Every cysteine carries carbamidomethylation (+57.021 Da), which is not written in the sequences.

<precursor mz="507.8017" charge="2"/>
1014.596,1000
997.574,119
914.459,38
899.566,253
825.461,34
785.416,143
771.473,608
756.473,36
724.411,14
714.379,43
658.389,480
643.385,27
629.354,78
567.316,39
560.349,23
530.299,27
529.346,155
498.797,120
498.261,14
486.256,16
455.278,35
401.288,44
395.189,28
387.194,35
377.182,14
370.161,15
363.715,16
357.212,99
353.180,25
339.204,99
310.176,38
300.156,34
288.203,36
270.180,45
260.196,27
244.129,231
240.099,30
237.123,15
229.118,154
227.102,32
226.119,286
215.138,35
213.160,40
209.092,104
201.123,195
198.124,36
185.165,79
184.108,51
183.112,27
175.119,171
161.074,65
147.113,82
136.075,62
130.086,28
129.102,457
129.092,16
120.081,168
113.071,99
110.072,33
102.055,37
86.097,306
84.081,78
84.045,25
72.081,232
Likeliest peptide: DKLEQLLR
Certainty: 99%
Molecular formula: C44H79N13O14 | Matched intensity: 58% | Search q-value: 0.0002 | Protein match: Sucrose-phosphate synthase 1 (SPS1, Q94BT0) | Residues: 344-351 | Observed mass: 1013.589 Da
Assignments:
mz,ion
175.119,y1
288.203,y2
401.288,y3
529.346,y4
658.389,y5
771.473,y6
899.566,y7
244.129,b2
357.212,b3
486.256,b4
226.119,b2-H2O
227.102,b2-NH3
339.204,b3-H2O
498.797,p-H2O++
1014.596,p
84.045,imm. E-H2O
84.081,imm. K-NH3
86.097,imm. L/I
102.055,imm. E

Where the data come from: Biological source: Arabidopsis thaliana. Conditions of this sample: strain: Col-0; material: root; treatment: biotin 150 µM, 1 h; extract: streptavidin pull-down of biotinylated proteins. The digestion used trypsin. Mass spectrometer used: Q Exactive HF. Fragment peaks have been charge-reduced to 1+ wherever their charge could be determined.